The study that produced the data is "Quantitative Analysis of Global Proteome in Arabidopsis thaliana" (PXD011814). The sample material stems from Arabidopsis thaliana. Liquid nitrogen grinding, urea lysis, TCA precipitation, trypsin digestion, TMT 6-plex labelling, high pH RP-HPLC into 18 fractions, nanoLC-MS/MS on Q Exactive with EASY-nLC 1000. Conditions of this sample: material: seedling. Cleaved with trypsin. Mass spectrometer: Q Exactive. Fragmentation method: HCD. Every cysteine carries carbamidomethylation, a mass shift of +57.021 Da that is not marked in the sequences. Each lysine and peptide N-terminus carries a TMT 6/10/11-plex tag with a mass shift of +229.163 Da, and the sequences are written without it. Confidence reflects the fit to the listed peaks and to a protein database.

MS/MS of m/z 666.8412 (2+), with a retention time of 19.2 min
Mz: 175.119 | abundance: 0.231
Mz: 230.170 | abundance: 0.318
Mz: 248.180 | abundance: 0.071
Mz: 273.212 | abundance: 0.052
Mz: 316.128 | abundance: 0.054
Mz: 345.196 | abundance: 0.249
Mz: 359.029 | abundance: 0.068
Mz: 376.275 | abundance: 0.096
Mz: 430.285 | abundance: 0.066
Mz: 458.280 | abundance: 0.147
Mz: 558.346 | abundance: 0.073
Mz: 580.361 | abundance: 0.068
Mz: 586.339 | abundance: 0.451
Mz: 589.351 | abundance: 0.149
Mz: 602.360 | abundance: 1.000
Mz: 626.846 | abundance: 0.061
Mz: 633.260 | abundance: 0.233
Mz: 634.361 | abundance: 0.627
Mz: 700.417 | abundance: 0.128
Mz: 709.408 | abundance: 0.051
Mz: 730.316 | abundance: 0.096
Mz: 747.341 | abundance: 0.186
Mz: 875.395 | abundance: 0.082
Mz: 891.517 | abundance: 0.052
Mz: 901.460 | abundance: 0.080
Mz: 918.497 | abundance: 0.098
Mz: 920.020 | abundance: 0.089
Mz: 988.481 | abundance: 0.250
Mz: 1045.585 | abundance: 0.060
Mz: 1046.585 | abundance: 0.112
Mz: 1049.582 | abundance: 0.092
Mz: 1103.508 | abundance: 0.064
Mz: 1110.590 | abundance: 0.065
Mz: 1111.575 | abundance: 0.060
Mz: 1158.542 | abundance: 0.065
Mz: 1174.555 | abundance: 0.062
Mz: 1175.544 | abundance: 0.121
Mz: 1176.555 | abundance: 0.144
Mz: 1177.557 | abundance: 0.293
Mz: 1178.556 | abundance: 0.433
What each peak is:
  175.119 y1 +R
  747.341 y5
  875.395 y6 +Q
  988.481 y7 +I
  345.196 b1 +D
  458.280 b2 +I
  586.339 b3 +Q
  901.460 b5 +PW(+31.99)
  633.260 y4-NH3
  730.316 y5-NH3
  430.285 a2
  558.346 a3
  230.170 tag ion
Ranked matches: {"DIQPW(+31.99)QER": "high, 90%"}
PTMs: dioxidation on W5
Chemical formula: C55[13C]4H90N15[15N]O19
Theoretical neutral mass: 1331.6673 Da
Precursor mass error: +0.4 ppm
Explained intensity: 37%
Bond coverage: 5 of 7
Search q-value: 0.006
Protein: Photosystem II CP43 reaction center protein (psbC, P56778)
Residues: 383-390
Taxon: Arabidopsis thaliana
Measured neutral mass: 1331.668 Da